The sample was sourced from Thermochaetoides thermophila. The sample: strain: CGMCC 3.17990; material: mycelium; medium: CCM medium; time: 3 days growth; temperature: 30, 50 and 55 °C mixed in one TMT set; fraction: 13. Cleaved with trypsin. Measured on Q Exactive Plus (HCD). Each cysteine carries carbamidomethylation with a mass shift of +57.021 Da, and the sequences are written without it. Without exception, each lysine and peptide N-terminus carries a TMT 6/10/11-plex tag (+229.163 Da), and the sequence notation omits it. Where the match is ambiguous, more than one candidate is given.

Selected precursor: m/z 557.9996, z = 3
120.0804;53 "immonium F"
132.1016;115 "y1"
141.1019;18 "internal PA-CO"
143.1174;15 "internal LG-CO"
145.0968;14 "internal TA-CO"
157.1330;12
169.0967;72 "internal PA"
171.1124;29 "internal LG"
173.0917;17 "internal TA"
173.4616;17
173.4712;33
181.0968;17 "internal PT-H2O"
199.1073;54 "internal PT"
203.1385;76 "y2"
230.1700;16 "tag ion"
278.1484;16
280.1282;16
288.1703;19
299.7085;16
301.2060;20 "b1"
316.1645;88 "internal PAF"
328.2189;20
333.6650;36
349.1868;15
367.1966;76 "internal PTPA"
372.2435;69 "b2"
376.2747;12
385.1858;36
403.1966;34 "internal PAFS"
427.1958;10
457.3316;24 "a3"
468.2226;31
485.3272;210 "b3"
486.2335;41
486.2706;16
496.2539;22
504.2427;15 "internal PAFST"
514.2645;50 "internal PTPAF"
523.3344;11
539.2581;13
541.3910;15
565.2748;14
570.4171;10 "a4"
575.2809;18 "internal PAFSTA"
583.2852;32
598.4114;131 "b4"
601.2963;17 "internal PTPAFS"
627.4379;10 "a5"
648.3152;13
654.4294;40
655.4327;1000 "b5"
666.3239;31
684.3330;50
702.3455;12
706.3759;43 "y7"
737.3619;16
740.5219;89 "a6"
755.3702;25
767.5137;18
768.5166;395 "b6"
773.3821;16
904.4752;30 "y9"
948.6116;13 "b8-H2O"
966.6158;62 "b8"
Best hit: AALLGIPTPAFSTAL (0.99)
Mods: only the fixed ones | Monoisotopic mass: 1670.9810 Da | Intensity explained: 81% | Bond coverage: 9 of 14 | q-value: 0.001 | From protein: 6-phosphogluconate dehydrogenase, decarboxylating (CTHT_0060270, G0SEZ8) | Protein positions: 451-465 | Cleavage: one end was not made by the enzyme